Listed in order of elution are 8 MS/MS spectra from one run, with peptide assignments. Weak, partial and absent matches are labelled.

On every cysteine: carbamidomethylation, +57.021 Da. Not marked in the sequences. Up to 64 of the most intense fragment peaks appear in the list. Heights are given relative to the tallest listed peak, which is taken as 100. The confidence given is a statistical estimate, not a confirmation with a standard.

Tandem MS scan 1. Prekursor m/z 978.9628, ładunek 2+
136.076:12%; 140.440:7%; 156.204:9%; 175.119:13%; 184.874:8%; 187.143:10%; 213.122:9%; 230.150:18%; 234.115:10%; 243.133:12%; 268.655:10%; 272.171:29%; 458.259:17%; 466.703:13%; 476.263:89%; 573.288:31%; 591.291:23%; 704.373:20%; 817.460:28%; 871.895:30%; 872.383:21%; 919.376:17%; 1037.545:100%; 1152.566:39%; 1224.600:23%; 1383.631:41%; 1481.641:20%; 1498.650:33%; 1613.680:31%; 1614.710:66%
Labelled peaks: {"175.12": "y1 +R", "272.17": "y2 +P", "476.26": "y4 +GF", "591.29": "y5 +D", "704.37": "y6 +L", "817.46": "y7 +L", "1037.55": "y9 +GY", "1152.57": "y10 +D", "1383.63": "y12 +CA", "1498.65": "y13 +D", "1613.68": "y14 +D", "458.26": "b4", "573.29": "b5 +D", "919.38": "b8 +CAD", "1481.64": "y13-NH3", "187.14": "a2", "230.15": "internal-TK", "136.08": "Y immonium"}
Proposed peptide: ITKDDCADGYLLDGFPR at M+1
Chance of being right: 99%

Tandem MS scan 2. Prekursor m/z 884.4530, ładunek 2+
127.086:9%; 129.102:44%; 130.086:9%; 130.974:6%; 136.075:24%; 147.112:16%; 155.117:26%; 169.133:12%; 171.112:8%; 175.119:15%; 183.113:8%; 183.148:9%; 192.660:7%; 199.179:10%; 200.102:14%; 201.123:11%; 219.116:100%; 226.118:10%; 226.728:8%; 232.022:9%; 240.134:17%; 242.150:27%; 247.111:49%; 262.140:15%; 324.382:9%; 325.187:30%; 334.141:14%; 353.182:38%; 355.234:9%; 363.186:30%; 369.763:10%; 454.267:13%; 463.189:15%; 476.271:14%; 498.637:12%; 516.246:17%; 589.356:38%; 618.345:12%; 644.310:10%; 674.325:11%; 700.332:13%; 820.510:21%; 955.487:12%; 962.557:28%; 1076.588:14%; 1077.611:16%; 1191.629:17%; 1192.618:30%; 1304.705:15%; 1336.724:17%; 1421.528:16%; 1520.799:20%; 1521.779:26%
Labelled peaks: {"147.11": "y1 +K", "262.14": "y2 +D", "363.19": "y3 +T", "476.27": "y4 +I", "589.36": "y5 +L", "962.56": "y8 +PYI", "1076.59": "y9 +N", "1191.63": "y10 +D", "1304.71": "y11 +L", "1520.80": "y13 +SE", "247.11": "b2 +M(+15.99)V", "334.14": "b3 +S", "463.19": "b4 +E", "129.10": "y1-H2O", "130.09": "y1-NH3", "183.11": "b2-CH4SO", "219.12": "a2", "136.08": "Y immonium"}
Proposed peptide: M(+15.99)VSELDNPYILITDK at M+1
Chance of being right: 99%

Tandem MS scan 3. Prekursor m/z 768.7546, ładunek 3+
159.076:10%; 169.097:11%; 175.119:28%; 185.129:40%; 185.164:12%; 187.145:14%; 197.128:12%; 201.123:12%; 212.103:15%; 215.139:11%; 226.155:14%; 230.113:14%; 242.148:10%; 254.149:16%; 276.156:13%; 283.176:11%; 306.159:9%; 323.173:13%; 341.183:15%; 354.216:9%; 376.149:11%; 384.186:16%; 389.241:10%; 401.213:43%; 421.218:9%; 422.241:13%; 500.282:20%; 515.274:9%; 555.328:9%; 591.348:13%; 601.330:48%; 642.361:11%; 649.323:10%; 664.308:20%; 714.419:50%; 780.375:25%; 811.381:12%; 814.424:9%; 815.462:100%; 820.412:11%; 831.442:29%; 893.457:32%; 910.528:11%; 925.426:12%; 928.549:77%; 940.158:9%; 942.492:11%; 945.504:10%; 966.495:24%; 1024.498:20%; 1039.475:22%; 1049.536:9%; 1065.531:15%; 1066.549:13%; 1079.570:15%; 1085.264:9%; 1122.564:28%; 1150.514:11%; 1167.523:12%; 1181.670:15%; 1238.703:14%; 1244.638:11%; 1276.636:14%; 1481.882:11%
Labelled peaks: {"175.12": "y1 +R", "401.21": "y3 +PE", "500.28": "y4 +V", "601.33": "y5 +T", "714.42": "y6 +L", "815.46": "y7 +T", "928.55": "y8 +L", "1181.67": "y11 +PGV", "591.35": "y11++", "1238.70": "y12 +G", "555.33": "b6", "831.44": "b8 +FE", "1065.53": "b10 +YA", "1122.56": "b11 +G", "1276.64": "b13 +PG", "384.19": "y3-NH3", "910.53": "y8-H2O", "814.42": "b8-NH3", "187.15": "internal-LT-CO", "197.13": "internal-VP", "201.12": "internal-TV", "212.10": "internal-GPG", "215.14": "internal-LT", "254.15": "internal-PGV"}
Proposed peptide: GGVNKVFEYAGPGVLTLTVPER at M+1
Chance of being right: 99%

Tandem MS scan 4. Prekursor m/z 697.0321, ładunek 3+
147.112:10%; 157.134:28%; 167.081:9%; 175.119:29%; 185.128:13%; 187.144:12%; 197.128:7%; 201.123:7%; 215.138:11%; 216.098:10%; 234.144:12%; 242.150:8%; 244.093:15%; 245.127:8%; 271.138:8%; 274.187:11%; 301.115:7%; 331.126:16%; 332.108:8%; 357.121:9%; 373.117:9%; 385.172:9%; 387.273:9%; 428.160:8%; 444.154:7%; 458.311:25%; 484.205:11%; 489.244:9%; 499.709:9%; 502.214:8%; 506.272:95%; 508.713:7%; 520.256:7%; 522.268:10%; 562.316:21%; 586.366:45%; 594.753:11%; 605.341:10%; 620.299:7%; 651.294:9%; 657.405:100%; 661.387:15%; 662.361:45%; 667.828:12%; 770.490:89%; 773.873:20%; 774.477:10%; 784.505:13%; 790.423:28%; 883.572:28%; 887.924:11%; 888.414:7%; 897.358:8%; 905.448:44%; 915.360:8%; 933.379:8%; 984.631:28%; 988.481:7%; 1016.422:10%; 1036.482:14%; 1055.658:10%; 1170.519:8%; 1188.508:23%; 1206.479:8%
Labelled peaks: {"175.12": "y1 +R", "274.19": "y2 +V", "387.27": "y3 +I", "458.31": "y4 +A", "586.37": "y5 +Q", "657.41": "y6 +A", "770.49": "y7 +L", "883.57": "y8 +L", "1055.66": "y10 +AT", "332.11": "b3 +TN(+0.98)D", "502.21": "b5 +VA", "933.38": "b10", "484.21": "b5-H2O", "1016.42": "b11-H2O", "1188.51": "b13-H2O", "157.13": "internal-LA-CO", "185.13": "internal-LA", "187.14": "internal-TL-CO", "197.13": "internal-TL-H2O", "215.14": "internal-TL", "244.09": "internal-AGD", "271.14": "internal-AQA", "301.12": "internal-AGDG", "331.13": "internal-GDGT"}
Proposed peptide: TN(+0.98)DVAGDGTTTATLLAQAIVR
Chance of being right: 50%

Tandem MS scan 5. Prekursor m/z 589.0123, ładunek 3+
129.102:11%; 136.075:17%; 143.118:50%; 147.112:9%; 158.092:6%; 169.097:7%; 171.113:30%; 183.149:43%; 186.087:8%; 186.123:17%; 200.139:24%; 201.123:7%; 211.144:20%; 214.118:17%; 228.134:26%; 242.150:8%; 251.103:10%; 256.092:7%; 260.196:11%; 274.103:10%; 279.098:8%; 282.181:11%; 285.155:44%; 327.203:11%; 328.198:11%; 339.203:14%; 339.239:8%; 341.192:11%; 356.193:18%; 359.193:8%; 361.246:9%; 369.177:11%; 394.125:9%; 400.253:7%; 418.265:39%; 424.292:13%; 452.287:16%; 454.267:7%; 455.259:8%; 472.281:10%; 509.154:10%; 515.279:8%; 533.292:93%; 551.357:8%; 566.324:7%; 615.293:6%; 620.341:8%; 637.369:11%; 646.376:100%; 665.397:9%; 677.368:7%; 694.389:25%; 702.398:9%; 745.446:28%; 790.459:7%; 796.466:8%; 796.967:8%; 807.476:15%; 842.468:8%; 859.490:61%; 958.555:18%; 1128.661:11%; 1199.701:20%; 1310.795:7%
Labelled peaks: {"147.11": "y1 +K", "260.20": "y2 +I", "361.25": "y3 +T", "418.27": "y4 +G", "533.29": "y5 +N(+0.98)", "646.38": "y6 +L", "745.45": "y7 +V", "859.49": "y8 +N", "958.56": "y9 +V", "1128.66": "y11 +GL", "1199.70": "y12 +A", "171.11": "b2 +GL", "285.16": "b3 +N", "356.19": "b4 +A", "566.32": "b6 +PI", "637.37": "b7 +A", "694.39": "b8 +G", "807.48": "b9 +L", "129.10": "y1-H2O", "400.25": "y4-H2O", "201.12": "y4-NH3++", "515.28": "y5-H2O", "842.47": "y8-NH3", "620.34": "b7-NH3", "677.37": "b8-NH3", "143.12": "a2", "328.20": "a4", "158.09": "internal-NA-CO", "169.10": "internal-AP", "183.15": "internal-PI-CO", "186.09": "internal-NA", "186.12": "internal-VN-CO", "200.14": "internal-LN-CO", "211.14": "internal-PI", "214.12": "internal-VN", "228.13": "internal-LN", "242.15": "internal-IAG", "256.09": "internal-N(+0.98)GT-H2O", "274.10": "internal-N(+0.98)GT", "282.18": "internal-API", "327.20": "internal-LVN", "339.20": "internal-PIAG", "452.29": "internal-PIAGL", "551.36": "internal-PIAGLV"}
Proposed peptide: GLNAPIAGLVNVLN(+0.98)GTIK
Chance of being right: 99%

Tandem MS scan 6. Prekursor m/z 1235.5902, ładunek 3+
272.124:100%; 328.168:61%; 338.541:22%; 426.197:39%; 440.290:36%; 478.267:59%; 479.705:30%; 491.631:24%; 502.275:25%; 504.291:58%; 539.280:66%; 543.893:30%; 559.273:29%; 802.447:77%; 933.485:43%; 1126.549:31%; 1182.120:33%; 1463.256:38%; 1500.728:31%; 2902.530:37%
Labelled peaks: {"478.27": "y4", "802.45": "y8", "933.49": "y9 +M", "328.17": "b3 +MPV", "1500.73": "y29-NH3++"}
Proposed peptide: MPVPMMNILN(+0.98)GGAHAANSVDTQEFMIMPVGAPSFK at M+1
Chance of being right: 35%
Competing matches: MPVPMMN(+0.98)ILNGGAHAANSVDTQEFMIMPVGAPSFK at M+1, probability 10%; MPVPMMNILNGGAHAAN(+0.98)SVDTQEFMIMPVGAPSFK at M+1, probability 10%

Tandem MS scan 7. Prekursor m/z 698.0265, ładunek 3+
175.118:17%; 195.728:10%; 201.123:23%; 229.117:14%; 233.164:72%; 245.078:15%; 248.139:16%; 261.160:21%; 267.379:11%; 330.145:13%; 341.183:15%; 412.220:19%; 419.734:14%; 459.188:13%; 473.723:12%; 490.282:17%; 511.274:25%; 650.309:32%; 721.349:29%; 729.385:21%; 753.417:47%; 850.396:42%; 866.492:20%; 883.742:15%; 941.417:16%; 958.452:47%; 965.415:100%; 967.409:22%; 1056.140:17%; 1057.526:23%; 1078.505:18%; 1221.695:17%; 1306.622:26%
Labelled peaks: {"175.12": "y1 +R", "490.28": "y4 +AMI", "650.31": "y5 +C", "721.35": "y6 +A", "850.40": "y7 +E", "965.42": "y8 +D", "1078.51": "y9 +I", "1306.62": "y11 +DL", "261.16": "b2 +FL", "233.16": "a2", "201.12": "internal-ID-CO", "229.12": "internal-ID", "245.08": "internal-DE", "341.18": "internal-PDK", "412.22": "internal-PDKA"}
Proposed peptide: FLPDKAIDLIDEACAMIR at M+1
Chance of being right: 99%

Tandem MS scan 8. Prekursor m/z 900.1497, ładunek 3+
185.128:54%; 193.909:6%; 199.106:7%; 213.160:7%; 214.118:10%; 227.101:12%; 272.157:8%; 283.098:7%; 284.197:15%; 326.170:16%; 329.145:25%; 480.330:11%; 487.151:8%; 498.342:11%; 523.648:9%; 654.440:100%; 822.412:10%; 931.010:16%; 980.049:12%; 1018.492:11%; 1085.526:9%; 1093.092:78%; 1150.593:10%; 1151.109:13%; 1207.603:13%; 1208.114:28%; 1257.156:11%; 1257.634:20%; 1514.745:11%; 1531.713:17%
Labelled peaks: {"654.44": "y5", "980.05": "y17++", "1093.09": "y19++ +PE", "1150.59": "y20++ +D", "1207.60": "y21++ +N", "1257.16": "y22++ +V", "185.13": "b2 +AI", "284.20": "b3 +V", "199.11": "internal-PE-CO", "213.16": "internal-IV", "214.12": "internal-VN", "227.10": "internal-PE", "326.17": "internal-PEV", "329.15": "internal-VND", "480.33": "internal-PLIR", "1208.11": "y21++ M+1"}
Proposed peptide: AIVNDPEVLLMDEAFSALDPLIRR at M+1
Chance of being right: 85%

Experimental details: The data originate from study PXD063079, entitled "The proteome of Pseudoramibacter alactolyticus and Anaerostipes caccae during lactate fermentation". The study's record names Anaerostipes caccae and Pseudoramibacter alactolyticus. Recorded for this sample: material: cells; time: mid-exponential phase. Protein digestion was performed with trypsin. Instrument = Q Exactive; fragmentation = HCD.